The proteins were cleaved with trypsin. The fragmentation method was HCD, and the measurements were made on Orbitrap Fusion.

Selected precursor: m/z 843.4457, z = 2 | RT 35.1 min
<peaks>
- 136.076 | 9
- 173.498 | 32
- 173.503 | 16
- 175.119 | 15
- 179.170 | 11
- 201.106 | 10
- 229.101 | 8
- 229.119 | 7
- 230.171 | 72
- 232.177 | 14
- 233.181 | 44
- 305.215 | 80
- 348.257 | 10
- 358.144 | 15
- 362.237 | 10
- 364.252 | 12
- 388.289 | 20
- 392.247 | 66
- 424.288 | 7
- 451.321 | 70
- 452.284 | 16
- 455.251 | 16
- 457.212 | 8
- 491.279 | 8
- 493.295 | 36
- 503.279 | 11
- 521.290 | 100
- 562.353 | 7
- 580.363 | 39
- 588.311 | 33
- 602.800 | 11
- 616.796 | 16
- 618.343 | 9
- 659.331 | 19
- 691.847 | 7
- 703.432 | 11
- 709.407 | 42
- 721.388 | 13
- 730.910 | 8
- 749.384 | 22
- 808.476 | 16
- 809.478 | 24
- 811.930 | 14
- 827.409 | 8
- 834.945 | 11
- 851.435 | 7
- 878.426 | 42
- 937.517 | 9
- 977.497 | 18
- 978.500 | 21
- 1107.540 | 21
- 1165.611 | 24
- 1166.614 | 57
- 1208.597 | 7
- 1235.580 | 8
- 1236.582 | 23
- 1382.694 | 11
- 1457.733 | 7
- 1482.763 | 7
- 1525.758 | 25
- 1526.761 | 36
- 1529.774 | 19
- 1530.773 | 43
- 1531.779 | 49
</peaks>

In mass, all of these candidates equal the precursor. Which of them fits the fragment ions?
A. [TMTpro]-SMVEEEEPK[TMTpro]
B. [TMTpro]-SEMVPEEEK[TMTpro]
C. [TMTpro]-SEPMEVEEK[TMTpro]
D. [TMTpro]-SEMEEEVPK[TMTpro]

Answer: C, [TMTpro]-SEPMEVEEK[TMTpro]. Matched b and y ions: 3 for A, 8 for B, 13 for C and 5 for D.

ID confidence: 99%
Peak annotations: 521.290: b2 | 305.215: intact tag | 451.321: y1 | 392.247: b1 | 878.426: b5 | 709.407: y3 | 580.363: y2 | 493.295: a2 | 1165.611: y7 | 749.384: b4 | 978.500: b6 isotope | 977.497: b6 | 808.476: y4 | 358.144: int EPM | 721.388: a4 | 364.252: a1 | 834.945: parent-NH3++ | 503.279: b2-H2O | 618.343: b3 | 937.517: y5 | 1235.580: b8 | 457.212: int PMEV | 562.353: y2-H2O